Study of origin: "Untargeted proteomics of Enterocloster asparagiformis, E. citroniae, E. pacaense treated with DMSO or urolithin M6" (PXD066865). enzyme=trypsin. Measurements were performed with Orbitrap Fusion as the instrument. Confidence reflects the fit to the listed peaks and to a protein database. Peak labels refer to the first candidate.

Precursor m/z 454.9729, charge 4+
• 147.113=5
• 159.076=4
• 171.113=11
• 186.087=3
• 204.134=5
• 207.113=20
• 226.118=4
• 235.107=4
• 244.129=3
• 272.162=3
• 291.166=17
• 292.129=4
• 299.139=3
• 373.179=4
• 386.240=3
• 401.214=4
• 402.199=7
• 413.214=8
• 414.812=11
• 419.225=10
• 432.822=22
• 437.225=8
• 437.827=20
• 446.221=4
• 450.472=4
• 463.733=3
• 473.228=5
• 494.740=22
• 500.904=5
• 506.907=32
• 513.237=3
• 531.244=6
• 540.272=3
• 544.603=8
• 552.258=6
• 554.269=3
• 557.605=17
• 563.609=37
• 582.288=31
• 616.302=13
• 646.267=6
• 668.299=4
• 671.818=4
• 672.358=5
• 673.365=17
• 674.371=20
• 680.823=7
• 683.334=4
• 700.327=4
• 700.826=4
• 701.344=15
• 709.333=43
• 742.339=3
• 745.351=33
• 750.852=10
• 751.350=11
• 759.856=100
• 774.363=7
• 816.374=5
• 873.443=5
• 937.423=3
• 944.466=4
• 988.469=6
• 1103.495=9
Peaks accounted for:
mz,ion
147.113,y1
159.076,int TG
171.113,int GL
186.087,b3
204.134,y2
244.129,int KD
272.162,int GLT
291.166,y3
292.129,int YQ
373.179,y6 2+
401.214,y4-H2O
402.199,y4-NH3
419.225,y4
437.225,y7 2+
450.472,prec-H2O 4+
473.228,y12 3+
494.740,y8 2+
506.907,y13 3+
544.603,y14 3+
552.258,y9 2+
563.609,y15 3+
582.288,y5
616.302,y10 2+
671.818,y11-H2O 2+
680.823,y11 2+
700.327,y12-H2O 2+
700.826,y12-NH3 2+
709.333,y12 2+
745.351,y6
750.852,y13-H2O 2+
751.350,y13-NH3 2+
759.856,y13 2+
873.443,y7
988.469,y8
1103.495,y9
Call: GAGLTGEKDDKYYQSGK (prob. 99%)
Mods: none
Mass error: -0.8 ppm
Explained intensity: 67%
Bond coverage: 15 of 16
Taxon: Enterocloster hominis
Observed mass: 1815.862 Da
Residues the ladder does not order: G1-A2